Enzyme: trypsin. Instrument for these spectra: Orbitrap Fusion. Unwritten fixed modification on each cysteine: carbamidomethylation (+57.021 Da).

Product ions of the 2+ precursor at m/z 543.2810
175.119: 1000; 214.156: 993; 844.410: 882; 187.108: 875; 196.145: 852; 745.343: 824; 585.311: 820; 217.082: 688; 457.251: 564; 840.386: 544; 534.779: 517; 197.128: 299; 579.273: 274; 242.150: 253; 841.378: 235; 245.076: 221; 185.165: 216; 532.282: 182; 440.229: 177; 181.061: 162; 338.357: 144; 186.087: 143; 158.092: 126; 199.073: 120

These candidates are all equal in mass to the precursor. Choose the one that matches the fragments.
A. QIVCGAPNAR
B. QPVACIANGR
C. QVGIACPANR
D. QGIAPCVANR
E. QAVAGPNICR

Answer: A (QIVCGAPNAR). Series b and y, matched ions: 6 for A, 1 for B, 2 for C, 2 for D and 1 for E.

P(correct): 99%
Identified fragments: 158.092: y1-NH3; 175.119: y1; 186.087: internal NA; 214.156: a2; 242.150: b2; 440.229: y4-NH3; 457.251: y4; 585.311: y6; 745.343: y7; 844.410: y8